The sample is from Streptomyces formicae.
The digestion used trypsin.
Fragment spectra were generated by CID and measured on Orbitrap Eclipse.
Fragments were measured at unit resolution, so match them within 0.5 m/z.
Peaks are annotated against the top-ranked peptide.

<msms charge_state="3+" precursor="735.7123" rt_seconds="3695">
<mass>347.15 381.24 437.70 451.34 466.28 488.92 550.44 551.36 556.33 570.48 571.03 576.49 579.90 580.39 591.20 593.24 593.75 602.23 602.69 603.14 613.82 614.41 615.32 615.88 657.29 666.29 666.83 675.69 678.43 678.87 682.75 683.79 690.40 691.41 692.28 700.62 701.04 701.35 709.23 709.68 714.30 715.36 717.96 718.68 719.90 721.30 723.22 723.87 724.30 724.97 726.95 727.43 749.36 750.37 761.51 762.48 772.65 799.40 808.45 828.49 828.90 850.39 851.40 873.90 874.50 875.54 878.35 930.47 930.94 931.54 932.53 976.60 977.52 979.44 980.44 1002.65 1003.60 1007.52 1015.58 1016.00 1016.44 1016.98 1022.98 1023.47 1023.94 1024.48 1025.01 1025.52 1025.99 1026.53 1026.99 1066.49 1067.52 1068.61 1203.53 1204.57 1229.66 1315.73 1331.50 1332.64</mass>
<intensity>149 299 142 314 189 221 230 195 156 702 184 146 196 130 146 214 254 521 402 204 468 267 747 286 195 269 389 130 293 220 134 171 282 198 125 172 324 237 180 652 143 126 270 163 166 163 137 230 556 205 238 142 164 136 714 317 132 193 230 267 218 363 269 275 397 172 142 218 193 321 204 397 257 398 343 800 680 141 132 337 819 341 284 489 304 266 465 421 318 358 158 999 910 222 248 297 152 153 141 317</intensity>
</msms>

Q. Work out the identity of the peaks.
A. 347.15 = y3, 591.20 = y5, 749.36 = y7, 850.39 = y8, 979.44 = y9, 1066.49 = y10, 1203.53 = y11, 602.23 = y11++, 1331.50 = y13, 666.29 = y13++, 690.40 = b4, 761.51 = b5, 874.50 = b6, 931.54 = b7, 1002.65 = b8, 570.48 = b9++, 613.82 = b10++, 678.43 = b11++, 772.65 = b13++, 873.90 = b15++, 930.47 = b16++, 1016.44 = b18++, 762.48 = b5 isotope, 875.54 = b6 isotope, 932.53 = b7 isotope

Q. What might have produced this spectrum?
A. [TMTpro]-TGLNAIGAHSETSAMIGDR
Estimated confidence: 99%